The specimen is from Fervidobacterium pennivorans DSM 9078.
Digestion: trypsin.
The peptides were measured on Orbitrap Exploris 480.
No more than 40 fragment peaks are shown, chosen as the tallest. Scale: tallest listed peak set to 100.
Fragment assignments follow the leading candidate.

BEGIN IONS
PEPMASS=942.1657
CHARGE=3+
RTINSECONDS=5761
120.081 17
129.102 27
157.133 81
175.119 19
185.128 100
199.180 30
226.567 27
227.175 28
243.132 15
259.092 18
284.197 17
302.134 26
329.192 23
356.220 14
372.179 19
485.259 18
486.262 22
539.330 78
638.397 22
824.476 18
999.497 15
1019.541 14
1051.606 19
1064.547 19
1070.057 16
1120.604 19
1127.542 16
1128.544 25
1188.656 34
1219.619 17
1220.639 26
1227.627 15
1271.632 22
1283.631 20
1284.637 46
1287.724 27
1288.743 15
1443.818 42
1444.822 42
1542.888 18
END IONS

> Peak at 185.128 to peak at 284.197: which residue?
Spacing 99.069 -> valine (V), residue mass 99.068.

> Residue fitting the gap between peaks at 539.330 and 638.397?
With a residue mass of 99.068, valine (V) matches the gap of 99.067.

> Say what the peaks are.
175.119 y1 +R | 329.192 y3 +PG | 539.330 y5 +PL | 638.397 y6 +V | 824.476 y7 +W | 1051.606 y9 +NL | 1188.656 y10 +H | 1287.724 y11 +V | 1443.818 y13 +GV | 1542.888 y14 +V | 1019.541 y18++ | 1070.057 y19++ +T | 1227.627 y22++ +DVT | 185.128 b2 +AI | 284.197 b3 +V | 157.133 a2 | 302.134 internal VSD | 1444.822 y13 13C

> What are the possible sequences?
AIVSDVTTC[Carbamidomethyl]YTAVGVVHNLWVPLPGR
Confidence in the match: confident, 99%
Likely co-fragmented peptide: ILEELGVEDTAM[Oxidation]YLLR (2+), giving 227.175 b2 | 356.220 b3 | 485.259 b4 | 1127.542 y9 | 1283.631 y11